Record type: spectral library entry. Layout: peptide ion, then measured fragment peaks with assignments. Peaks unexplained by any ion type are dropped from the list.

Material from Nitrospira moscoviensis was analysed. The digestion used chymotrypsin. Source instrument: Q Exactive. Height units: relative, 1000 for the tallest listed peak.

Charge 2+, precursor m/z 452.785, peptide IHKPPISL
70.066/370 = immonium P
84.082/289 = immonium K-NH3
86.097/1000 = immonium L/I
110.072/263 = immonium H
132.102/203 = y1
183.149/56 = PI-CO internal
195.113/30 = PP internal
201.124/64 = y2-H2O
211.144/38 = PI internal
219.134/347 = y2
223.156/111 = a2
226.155/81 = KP internal
238.652/15 = b4++
251.151/401 = b2
266.162/112 = HK internal
287.179/82 = b5++
298.175/18 = PIS internal
308.197/102 = PPI internal
323.210/19 = KPP internal
343.722/13 = b6++
379.249/34 = b3
387.237/21 = b7++
395.229/32 = PPIS internal
396.243/185 = y7++
429.271/33 = y4
436.293/39 = KPPI internal
476.294/19 = b4
508.312/18 = y5-H2O
526.325/307 = y5
545.354/13 = a5
556.322/11 = b5-NH3
573.348/19 = b5
636.403/12 = y6-H2O
654.420/100 = y6
791.476/15 = y7
Confidence: 99%

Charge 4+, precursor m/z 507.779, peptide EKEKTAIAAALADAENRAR
175.120/324 = y1
214.119/211 = AAA internal
240.135/360 = b2-H2O
246.157/115 = y2
256.167/173 = AIA internal
258.146/132 = b2
258.654/291 = y4++
323.173/75 = y5++
327.206/83 = AIAA internal
358.694/1000 = y6++
416.211/179 = y7++
451.727/559 = y8++
499.278/216 = y4-NH3
516.308/75 = y4
543.788/750 = y10++
579.306/662 = y11++
614.824/800 = y12++
628.317/147 = y5-NH3
669.360/198 = b6-H2O
687.373/77 = b6
699.358/184 = y6-NH3
716.380/121 = y6
814.387/169 = y7-NH3
885.418/240 = y8-NH3
902.448/86 = y8
Confidence: 99%

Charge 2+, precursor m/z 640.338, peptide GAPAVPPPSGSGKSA
101.072/74 = a2
129.066/68 = b2
159.078/38 = y2-H2O
177.088/49 = y2
226.119/319 = b3
240.135/24 = APA internal
268.166/343 = PAV internal
269.161/200 = a4
297.157/630 = b4
305.182/24 = y3
368.230/248 = a5
394.203/69 = y9++
396.225/198 = b5
442.727/72 = y10++
506.252/25 = y6
514.260/73 = PSGSGK internal
690.341/184 = y8
787.395/417 = y9
866.442/45 = y10-H2O
884.449/1000 = y10
983.508/36 = y11
Confidence: 99%

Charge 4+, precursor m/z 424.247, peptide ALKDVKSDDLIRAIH
156.077/1000 = y1
157.134/481 = a2
185.129/79 = b2
318.094/98 = SDD internal
343.199/79 = KDV internal
357.217/64 = LKD internal
361.738/77 = y6++
383.278/47 = LIR internal
410.244/46 = b4-H2O
419.249/92 = y7++
428.250/299 = b4
471.294/57 = KDVK internal
496.301/109 = y4
503.950/43 = y13+++
520.279/203 = y9++
609.385/127 = y5
691.376/50 = y12++
722.471/58 = y6
837.496/101 = y7
952.531/73 = y8
1039.557/154 = y9
Confidence: 99%